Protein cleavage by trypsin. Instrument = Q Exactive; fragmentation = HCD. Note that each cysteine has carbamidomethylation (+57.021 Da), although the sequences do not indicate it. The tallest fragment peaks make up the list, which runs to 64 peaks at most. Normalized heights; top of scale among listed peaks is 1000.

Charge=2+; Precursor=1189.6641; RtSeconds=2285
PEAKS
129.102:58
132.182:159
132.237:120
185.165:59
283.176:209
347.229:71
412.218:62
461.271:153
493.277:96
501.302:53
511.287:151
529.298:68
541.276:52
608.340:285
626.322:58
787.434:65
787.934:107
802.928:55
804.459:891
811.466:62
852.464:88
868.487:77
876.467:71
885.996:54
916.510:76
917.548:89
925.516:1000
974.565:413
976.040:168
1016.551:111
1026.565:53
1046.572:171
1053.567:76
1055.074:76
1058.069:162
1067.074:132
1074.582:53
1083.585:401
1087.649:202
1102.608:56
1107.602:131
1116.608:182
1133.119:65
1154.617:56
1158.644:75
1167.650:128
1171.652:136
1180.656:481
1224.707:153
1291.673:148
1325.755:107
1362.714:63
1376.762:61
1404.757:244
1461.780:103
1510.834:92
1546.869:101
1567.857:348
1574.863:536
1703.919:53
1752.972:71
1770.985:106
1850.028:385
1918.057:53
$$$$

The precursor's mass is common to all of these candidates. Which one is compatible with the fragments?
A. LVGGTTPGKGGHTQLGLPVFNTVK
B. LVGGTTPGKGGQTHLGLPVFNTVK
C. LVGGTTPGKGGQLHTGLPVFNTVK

B, namely LVGGTTPGKGGQTHLGLPVFNTVK.

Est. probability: 0.99
What each peak is: 925.516 (b11) | 804.459 (y7) | 1574.863 (b17) | 1180.656 (p-H2O²⁺) | 974.565 (y9) | 1083.585 (y22²⁺) | 1850.028 (y18) | 1567.857 (y15) | 608.340 (y5) | 1404.757 (b15) | 283.176 (PGK internal) | 1087.649 (y10) | 1116.608 (b23²⁺) | 976.040 (y19²⁺) | 1058.069 (b22-H2O²⁺) | 1224.707 (y11) | 461.271 (y4) | 511.287 (b6-H2O) | 1291.673 (b14) | 1067.074 (b22²⁺) | 1107.602 (b23-H2O²⁺) | 1016.551 (b21²⁺) | 787.934 (b17²⁺) | 1325.755 (y12) | 1770.985 (b19) | 1461.780 (b16) | 1546.869 (a17) | 1510.834 (y14) | 917.548 (y8) | 868.487 (b10) | 1053.567 (b12) | 1055.074 (y21²⁺) | 916.510 (y18-H2O²⁺) | 347.229 (y3) | 1752.972 (y17) | 529.298 (b6) | 787.434 (y7-NH3) | 1133.119 (y23²⁺) | 811.466 (b9) | 1376.762 (a15) | 185.165 (a2) | 129.102 (y1-H2O) | 1154.617 (b13) | 885.996 (b19²⁺) | 1026.565 (y20²⁺) | 1074.582 (y22-H2O²⁺) | 1918.057 (b20) | 501.302 (a6)